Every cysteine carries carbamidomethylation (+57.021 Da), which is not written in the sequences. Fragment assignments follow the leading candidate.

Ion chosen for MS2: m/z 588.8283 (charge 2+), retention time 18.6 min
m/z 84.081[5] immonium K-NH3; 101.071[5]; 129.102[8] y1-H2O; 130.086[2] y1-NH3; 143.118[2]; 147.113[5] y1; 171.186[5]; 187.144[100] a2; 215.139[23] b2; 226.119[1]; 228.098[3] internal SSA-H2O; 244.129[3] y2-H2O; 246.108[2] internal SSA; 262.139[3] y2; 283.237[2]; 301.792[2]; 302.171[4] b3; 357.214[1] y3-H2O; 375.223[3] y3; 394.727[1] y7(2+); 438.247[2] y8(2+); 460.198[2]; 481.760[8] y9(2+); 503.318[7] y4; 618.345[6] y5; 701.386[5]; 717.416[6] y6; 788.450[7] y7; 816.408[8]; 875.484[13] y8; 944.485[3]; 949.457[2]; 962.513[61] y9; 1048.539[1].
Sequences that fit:
  TISSAVDKLDK - confident, 99%
PTMs: none; Chemical formula: C50H89N13O19; Monoisotopic mass: 1175.6398 Da; Precursor error: +1.9 ppm; Matched intensity: 88%; Cleavages seen: 9 of 10; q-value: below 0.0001; Protein: Histidine--tRNA ligase, mitochondrial (SMACR_05873, A0A8S8ZJA7); Organism: Sordaria macrospora; Stretches of unproven order: T1-I2

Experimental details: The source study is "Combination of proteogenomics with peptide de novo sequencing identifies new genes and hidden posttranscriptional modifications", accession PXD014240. The sample analysed here came from Sordaria macrospora. Sample conditions: strain: R19027 (wild type); genotype: wild type; genome: PRJNA391581; material: mycelium; time: 7 days; medium: BMM liquid medium; method: trypsin digestion, pH 8. Proteolysis was carried out with trypsin.